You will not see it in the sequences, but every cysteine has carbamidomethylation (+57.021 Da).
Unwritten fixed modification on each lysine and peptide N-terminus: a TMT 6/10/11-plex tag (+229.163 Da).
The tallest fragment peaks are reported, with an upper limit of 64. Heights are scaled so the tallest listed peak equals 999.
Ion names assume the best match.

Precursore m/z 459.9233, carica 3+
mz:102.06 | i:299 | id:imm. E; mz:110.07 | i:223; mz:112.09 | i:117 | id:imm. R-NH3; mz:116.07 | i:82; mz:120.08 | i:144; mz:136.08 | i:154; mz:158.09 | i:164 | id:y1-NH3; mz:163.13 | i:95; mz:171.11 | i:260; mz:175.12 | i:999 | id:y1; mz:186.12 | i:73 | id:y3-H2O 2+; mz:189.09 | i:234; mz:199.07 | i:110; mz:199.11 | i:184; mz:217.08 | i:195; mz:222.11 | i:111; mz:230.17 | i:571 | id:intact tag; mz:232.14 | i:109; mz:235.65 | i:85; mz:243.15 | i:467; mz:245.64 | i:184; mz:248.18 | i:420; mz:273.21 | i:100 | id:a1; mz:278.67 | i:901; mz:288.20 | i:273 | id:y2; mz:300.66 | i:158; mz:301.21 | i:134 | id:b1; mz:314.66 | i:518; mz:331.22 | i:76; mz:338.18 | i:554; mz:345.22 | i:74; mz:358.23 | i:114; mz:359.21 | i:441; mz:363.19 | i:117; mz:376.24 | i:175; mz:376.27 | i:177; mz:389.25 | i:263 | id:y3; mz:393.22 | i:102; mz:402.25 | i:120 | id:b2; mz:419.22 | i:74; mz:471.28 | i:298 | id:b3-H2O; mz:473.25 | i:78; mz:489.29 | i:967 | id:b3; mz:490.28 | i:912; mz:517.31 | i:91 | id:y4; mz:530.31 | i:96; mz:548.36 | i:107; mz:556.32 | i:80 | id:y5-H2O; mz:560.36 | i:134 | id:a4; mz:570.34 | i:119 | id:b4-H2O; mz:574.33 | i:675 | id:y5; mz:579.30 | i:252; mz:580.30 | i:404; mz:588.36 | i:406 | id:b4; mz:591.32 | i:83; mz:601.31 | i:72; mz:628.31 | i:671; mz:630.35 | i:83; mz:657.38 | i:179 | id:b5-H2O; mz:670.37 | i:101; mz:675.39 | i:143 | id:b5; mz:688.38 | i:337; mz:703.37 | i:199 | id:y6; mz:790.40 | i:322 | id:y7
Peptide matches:
1. ATSVSEGQTIR, probability 99%
Mods: only the fixed ones
Elemental formula: C54[13C]4H101N16[15N]O21
Calculated mass: 1376.7462 Da
Mass error: +1.3 ppm
Intensity explained: 41%
Bonds covered: 10 of 10
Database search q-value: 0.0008
Measured neutral mass: 1376.748 Da
Residues whose order the peaks leave open: none

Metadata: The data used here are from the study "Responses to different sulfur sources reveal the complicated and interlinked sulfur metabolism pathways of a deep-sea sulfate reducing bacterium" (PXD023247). The biological material was derived from Oceanidesulfovibrio marinus. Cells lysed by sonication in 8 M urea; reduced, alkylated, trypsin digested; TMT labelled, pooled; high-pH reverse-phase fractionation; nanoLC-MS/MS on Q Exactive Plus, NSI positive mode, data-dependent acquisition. Sample details: run type: fraction series; strain: CS1; material: cells. Proteins were digested with trypsin. Mass spectrometer Q Exactive Plus, fragmentation HCD.